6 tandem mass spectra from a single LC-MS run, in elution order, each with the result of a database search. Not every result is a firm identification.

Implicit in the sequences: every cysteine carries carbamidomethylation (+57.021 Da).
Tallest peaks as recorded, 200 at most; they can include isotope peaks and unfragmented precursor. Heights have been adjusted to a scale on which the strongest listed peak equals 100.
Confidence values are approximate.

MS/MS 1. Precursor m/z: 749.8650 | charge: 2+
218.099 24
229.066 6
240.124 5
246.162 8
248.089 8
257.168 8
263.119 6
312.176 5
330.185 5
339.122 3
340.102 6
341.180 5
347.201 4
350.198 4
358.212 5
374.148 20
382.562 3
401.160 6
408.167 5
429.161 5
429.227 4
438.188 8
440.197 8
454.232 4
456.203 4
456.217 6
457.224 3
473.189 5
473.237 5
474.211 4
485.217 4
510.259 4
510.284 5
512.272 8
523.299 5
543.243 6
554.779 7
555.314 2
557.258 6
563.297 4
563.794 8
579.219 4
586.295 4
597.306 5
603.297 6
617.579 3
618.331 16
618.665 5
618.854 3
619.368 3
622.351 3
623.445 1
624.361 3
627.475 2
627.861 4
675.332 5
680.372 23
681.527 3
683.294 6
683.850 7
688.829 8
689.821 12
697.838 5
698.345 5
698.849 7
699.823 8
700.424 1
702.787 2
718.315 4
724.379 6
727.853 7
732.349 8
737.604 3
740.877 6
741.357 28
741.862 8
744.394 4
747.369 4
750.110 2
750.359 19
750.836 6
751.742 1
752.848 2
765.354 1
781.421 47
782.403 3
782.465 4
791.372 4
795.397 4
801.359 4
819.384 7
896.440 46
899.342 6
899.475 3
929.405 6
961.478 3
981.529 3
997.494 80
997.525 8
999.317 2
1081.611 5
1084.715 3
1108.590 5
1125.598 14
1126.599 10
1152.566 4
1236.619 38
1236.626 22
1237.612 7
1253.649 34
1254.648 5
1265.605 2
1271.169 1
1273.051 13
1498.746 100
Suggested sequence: unidentified

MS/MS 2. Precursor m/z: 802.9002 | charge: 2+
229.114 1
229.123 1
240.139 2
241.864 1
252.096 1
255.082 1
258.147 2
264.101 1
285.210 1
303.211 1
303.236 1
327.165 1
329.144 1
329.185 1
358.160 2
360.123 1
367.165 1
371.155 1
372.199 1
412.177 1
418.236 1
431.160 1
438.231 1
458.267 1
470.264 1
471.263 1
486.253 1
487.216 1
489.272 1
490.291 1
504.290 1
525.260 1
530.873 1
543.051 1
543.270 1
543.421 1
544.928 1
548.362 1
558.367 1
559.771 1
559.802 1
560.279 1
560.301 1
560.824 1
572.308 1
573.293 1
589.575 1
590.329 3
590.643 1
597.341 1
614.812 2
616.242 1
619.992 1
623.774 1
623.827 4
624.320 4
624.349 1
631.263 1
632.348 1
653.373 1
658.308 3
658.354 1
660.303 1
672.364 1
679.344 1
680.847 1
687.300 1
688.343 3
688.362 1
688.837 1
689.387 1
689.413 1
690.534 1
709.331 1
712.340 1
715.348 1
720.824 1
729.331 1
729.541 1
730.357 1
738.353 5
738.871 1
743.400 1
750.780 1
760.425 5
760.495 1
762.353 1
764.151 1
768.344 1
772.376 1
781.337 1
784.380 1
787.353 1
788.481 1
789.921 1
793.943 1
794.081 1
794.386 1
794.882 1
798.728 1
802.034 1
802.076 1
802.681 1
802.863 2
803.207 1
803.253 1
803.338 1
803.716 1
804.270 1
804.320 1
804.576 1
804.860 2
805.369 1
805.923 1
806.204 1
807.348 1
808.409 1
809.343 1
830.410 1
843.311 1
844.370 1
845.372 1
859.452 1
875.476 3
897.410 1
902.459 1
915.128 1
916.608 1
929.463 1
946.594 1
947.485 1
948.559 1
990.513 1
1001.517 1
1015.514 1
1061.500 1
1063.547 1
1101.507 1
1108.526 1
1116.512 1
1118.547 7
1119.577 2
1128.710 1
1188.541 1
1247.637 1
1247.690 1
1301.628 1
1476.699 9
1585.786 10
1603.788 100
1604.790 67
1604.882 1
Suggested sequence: unidentified

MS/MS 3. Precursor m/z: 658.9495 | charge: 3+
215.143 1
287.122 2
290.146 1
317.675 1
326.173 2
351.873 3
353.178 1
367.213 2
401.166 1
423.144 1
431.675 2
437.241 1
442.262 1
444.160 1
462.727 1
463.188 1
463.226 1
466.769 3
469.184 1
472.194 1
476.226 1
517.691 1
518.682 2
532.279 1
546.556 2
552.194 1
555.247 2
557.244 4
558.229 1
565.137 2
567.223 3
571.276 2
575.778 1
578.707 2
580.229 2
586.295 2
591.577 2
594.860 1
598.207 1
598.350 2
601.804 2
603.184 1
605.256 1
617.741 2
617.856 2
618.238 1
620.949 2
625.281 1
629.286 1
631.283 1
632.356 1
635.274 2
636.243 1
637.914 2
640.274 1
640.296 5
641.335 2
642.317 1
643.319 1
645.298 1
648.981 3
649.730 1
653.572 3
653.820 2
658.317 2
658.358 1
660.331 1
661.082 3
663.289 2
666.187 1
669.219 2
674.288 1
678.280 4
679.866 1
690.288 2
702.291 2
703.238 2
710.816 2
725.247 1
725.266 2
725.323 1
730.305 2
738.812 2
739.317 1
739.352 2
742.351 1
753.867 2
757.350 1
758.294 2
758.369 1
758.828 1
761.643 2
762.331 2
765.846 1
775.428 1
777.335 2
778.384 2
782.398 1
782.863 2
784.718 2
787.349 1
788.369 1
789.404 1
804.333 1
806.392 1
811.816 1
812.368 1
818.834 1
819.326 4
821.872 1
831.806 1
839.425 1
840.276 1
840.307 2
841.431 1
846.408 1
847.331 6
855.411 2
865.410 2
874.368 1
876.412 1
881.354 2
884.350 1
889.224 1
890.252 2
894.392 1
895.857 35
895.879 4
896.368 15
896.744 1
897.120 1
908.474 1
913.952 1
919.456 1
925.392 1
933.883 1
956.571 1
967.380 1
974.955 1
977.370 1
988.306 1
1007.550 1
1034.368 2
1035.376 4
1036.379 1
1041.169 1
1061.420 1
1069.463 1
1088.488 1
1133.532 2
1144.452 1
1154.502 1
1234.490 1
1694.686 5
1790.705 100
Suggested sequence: no reliable match

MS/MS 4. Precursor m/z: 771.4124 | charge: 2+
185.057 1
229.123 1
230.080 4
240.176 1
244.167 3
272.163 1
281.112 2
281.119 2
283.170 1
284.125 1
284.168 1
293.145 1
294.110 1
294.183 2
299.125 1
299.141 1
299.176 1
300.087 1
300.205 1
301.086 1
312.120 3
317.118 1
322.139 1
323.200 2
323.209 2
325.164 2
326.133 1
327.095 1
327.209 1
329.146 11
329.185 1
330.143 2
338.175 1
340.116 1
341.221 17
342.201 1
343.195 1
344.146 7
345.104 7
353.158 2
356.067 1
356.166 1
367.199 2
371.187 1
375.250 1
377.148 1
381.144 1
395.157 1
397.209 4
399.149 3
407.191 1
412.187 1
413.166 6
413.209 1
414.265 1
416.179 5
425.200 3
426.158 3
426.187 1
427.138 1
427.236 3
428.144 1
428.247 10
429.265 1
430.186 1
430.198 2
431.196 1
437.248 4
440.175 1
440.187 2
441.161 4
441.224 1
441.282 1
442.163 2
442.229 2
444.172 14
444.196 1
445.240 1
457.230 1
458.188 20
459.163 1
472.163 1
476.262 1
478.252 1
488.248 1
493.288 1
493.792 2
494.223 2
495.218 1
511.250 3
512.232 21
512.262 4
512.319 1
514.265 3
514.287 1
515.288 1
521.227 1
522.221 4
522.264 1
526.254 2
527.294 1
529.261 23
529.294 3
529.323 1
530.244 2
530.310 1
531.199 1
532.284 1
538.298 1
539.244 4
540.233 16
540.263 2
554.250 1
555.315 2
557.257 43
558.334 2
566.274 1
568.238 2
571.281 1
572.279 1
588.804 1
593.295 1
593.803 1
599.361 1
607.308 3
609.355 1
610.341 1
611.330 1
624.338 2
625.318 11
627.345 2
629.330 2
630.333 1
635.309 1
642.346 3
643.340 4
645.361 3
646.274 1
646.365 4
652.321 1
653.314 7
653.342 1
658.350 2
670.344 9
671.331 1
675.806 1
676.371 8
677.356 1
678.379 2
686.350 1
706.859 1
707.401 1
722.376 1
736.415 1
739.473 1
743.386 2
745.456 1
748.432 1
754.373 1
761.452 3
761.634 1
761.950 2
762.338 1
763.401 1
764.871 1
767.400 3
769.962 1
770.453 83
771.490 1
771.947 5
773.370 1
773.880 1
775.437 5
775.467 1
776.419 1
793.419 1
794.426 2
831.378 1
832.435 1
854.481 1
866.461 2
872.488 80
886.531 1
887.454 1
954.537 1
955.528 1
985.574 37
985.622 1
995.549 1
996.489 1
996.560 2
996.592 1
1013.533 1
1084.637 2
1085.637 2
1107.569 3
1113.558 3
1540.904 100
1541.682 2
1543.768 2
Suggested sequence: EQADILPRLEETK (low, 60%)
Fragment ions: 775.437 is y(6) | 872.488 is y(7) | 985.574 is y(8) | 493.288 is y(8)^2 | 329.146 is b(3) | 444.172 is b(4) | 557.257 is b(5) | 670.344 is b(6) | 767.400 is b(7) | 854.481 is y(7)-18 | 312.120 is b(3)-17 | 426.158 is b(4)-18 | 539.244 is b(5)-18 | 540.233 is b(5)-17 | 652.321 is b(6)-18 | 653.314 is b(6)-17 | 416.179 is a(4) | 529.261 is a(5) | 642.346 is a(6) | 342.201 is int(DIL)

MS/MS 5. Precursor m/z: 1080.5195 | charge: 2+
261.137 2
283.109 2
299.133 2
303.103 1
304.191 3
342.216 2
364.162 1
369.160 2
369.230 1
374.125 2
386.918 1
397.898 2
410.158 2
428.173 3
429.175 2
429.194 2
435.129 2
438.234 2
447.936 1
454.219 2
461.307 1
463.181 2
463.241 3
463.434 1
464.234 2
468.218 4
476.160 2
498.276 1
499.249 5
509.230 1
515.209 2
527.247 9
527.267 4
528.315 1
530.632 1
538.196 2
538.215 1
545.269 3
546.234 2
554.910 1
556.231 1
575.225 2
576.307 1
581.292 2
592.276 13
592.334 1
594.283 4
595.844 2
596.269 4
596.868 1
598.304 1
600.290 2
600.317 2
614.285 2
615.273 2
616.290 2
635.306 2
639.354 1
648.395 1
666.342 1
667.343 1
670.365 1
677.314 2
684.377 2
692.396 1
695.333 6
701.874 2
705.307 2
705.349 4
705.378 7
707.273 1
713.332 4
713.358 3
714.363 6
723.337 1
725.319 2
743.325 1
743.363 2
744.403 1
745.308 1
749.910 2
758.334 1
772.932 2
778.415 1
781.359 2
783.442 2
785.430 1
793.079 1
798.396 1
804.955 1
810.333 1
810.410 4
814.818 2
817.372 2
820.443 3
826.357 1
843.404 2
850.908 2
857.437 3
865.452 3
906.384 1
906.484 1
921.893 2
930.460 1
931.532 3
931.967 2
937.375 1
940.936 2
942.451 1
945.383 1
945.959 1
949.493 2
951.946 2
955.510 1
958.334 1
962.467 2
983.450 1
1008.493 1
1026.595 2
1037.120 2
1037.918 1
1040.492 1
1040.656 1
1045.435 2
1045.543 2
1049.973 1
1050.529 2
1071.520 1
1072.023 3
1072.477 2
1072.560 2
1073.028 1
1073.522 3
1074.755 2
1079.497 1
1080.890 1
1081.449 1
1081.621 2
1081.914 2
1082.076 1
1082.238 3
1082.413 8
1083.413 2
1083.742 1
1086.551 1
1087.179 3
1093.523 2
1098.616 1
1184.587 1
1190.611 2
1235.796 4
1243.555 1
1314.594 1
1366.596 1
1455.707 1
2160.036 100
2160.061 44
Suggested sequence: unidentified

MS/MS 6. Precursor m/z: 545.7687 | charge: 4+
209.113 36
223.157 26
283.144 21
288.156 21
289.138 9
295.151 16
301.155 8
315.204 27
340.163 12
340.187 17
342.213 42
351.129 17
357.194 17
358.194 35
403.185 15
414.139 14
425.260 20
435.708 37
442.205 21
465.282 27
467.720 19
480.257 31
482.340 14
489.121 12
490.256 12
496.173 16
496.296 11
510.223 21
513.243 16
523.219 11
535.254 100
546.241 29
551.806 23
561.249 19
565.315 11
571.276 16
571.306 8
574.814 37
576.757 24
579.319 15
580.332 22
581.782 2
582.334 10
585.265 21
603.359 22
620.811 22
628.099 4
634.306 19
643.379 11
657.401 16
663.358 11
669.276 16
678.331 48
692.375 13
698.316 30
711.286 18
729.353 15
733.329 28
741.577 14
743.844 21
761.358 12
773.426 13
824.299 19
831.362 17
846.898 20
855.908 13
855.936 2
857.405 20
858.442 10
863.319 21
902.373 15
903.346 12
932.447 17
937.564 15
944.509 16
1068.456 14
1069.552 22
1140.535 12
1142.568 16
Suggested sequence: WGIIEVENVAHCEFAHLR (high, 90%)
Fragment ions: 425.260 is y(3) | 496.296 is y(4) | 643.379 is y(5) | 932.447 is y(7) | 535.254 is y(8)^2 | 1140.535 is y(9) | 855.908 is y(14)^2 | 357.194 is b(3) | 733.329 is y(12)-17^2 | 846.898 is y(14)-18^2

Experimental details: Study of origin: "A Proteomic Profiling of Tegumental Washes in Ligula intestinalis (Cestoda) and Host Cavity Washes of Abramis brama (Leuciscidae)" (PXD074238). Experimental condition: extract: PBS wash with protease inhibitors. The enzyme used for digestion was trypsin. What were the spectra measured on? timsTOF Pro.